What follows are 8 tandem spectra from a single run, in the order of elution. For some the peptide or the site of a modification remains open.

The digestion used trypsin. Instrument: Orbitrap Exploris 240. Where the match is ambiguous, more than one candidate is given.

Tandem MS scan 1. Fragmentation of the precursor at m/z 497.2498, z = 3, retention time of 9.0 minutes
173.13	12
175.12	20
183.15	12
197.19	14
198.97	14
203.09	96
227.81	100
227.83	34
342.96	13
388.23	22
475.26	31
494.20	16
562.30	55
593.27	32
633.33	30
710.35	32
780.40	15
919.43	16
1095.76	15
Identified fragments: 175.12 (y1) | 388.23 (y4) | 475.26 (y5) | 494.20 (b5-H2O) | 562.30 (y6) | 593.27 (b6-H2O) | 633.33 (y7) | 710.35 (b7) | 780.40 (y8)
Peptide call: SEHASVVFASSGVGR
P(correct): 90%
Close rivals: none close

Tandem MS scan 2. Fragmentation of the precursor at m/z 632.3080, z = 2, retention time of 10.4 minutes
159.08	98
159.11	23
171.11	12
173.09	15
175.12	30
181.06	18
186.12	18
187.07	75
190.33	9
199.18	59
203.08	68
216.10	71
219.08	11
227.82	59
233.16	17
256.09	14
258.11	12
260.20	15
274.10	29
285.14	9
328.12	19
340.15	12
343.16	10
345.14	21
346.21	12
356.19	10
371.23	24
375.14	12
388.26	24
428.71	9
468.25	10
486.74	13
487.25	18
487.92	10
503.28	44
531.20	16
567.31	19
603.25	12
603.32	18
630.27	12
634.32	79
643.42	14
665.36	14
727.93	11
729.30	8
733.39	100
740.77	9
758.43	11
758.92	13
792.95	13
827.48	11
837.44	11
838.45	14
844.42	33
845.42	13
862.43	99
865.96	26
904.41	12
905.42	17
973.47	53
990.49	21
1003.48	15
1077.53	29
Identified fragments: nothing assigned
Peptide call: no confident match

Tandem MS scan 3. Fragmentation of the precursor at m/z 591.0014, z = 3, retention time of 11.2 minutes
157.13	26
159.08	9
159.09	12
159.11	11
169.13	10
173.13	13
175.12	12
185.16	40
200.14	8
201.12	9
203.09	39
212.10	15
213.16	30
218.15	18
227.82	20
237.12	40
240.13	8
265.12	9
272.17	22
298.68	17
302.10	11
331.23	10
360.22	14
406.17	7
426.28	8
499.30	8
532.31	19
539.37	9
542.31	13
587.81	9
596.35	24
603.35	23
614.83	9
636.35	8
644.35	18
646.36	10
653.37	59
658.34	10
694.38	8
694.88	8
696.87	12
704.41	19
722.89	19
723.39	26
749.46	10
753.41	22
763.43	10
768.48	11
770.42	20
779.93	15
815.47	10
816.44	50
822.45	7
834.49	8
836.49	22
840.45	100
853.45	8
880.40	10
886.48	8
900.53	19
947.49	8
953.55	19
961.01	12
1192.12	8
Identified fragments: 175.12 (y1) | 542.31 (b5) | 704.41 (y6) | 763.43 (b14²⁺) | 770.42 (b7) | 853.45 (b8-H2O) | 900.53 (y8)
Peptide call: LRASNIDTPVIMLTAR
P(correct): 80%
Close rivals: something else [20%]

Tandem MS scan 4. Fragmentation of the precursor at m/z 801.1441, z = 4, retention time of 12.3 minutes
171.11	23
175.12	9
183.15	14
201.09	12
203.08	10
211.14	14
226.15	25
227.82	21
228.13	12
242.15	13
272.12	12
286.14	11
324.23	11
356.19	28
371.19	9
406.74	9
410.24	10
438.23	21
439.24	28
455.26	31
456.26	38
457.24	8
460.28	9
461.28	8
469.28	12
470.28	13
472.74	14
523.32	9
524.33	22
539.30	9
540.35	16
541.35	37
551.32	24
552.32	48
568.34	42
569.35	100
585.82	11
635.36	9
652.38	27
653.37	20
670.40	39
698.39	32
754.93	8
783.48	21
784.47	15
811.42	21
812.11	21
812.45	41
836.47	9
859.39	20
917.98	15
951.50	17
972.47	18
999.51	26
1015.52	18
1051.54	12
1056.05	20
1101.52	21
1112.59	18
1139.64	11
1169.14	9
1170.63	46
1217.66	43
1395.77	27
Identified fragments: nothing assigned
Peptide call: not identified

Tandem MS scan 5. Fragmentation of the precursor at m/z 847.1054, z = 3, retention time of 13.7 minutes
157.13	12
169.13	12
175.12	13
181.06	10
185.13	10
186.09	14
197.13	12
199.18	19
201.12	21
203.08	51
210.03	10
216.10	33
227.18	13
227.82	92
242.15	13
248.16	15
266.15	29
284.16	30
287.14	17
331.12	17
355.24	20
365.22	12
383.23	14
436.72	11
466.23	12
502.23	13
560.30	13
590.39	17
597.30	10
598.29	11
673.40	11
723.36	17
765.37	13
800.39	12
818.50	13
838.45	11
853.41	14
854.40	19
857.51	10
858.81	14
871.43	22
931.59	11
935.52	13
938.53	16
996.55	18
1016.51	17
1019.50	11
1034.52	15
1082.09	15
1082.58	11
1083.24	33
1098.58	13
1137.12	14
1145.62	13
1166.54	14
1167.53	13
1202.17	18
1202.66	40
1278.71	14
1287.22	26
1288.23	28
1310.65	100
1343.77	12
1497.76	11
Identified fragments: 199.18 (a2) | 227.18 (b2) | 466.23 (y4) | 1016.51 (b11-H2O) | 1034.52 (b11) | 1166.54 (y11)
Peptide call: ILSGAFTAGDTILISAENGELDFGK
P(correct): 60%
Close rivals: something else [40%]

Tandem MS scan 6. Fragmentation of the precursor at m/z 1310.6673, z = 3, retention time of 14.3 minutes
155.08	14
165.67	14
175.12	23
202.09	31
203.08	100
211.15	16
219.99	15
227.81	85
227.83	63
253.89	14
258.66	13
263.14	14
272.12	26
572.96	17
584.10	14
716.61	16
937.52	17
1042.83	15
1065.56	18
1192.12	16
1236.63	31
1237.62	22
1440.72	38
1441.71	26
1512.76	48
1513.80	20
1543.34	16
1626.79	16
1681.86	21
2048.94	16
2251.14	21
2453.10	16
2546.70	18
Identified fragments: 175.12 (y1) | 272.12 (b3) | 1065.56 (y9) | 1236.63 (y11) | 1440.72 (y13) | 1626.79 (y15) | 1681.86 (b16)
Peptide call: AAEITAQIDGFQTHVVPIIADIDAGFGNEEATYLLAR
P(correct): 60%
Close rivals: something else [40%]

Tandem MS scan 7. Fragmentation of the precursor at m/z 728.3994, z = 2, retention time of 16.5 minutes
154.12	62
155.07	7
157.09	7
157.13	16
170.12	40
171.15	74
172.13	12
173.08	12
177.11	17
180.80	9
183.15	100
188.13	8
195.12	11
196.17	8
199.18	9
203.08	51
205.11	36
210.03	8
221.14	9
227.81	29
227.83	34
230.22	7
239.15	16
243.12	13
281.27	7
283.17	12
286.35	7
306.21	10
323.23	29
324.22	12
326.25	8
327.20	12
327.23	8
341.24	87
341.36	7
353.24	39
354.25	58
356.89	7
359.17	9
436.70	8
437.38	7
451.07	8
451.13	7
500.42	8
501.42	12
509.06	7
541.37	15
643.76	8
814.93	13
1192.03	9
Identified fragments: nothing assigned
Peptide call: no peptide assigned

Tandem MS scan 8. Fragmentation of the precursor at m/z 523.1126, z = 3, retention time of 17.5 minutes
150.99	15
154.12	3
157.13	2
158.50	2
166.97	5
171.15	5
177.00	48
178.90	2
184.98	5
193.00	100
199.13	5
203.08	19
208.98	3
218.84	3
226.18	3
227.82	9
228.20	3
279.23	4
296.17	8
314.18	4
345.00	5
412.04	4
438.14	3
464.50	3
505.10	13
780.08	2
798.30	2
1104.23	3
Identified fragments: nothing assigned
Peptide call: unknown